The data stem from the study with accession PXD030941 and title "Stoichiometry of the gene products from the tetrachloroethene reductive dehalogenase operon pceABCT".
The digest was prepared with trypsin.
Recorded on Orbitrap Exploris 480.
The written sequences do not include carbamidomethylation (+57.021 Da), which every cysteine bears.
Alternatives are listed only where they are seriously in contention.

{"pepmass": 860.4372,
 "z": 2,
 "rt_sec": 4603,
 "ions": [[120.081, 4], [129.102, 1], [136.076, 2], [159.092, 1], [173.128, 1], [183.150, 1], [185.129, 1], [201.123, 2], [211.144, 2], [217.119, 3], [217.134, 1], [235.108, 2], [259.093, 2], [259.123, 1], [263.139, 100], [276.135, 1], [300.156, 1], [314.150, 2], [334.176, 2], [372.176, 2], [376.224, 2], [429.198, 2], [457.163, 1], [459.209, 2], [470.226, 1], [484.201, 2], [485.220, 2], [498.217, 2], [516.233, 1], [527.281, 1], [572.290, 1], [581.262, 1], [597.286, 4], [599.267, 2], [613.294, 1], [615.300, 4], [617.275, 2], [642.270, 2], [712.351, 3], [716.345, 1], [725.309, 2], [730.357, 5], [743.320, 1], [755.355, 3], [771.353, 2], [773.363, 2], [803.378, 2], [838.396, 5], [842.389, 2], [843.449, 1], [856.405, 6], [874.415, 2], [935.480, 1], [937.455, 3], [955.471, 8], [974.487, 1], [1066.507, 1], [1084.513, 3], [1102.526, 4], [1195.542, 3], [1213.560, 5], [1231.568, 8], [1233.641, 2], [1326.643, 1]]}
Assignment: IADESVGTTVEEIIPF, 0.99
Monoisotopic mass: 1718.8614 Da
Precursor error: -0.9 ppm
Precursor neutral mass: 1718.860 Da
Peptide ends: one end was not made by the enzyme
Residues whose order the peaks leave open: I1-A2, G7-T8, V10-E11, P15-F16
Fragment matches:
120.081	immonium F
173.128	internal-TV-28
183.150	internal-IP-28
185.129	b2
201.123	internal-TV
211.144	internal-IP
259.093	internal-EE
263.139	y2
300.156	b3
372.176	internal-EEI
376.224	y3
429.198	b4
459.209	internal-TVEE
498.217	b5-18
516.233	b5
597.286	b6-18
615.300	b6
755.355	b8-18
773.363	b8
856.405	b9-18
874.415	b9
955.471	b10-18
1084.513	b11-18
1102.526	b11
1213.560	b12-18
1231.568	b12
1326.643	b13-18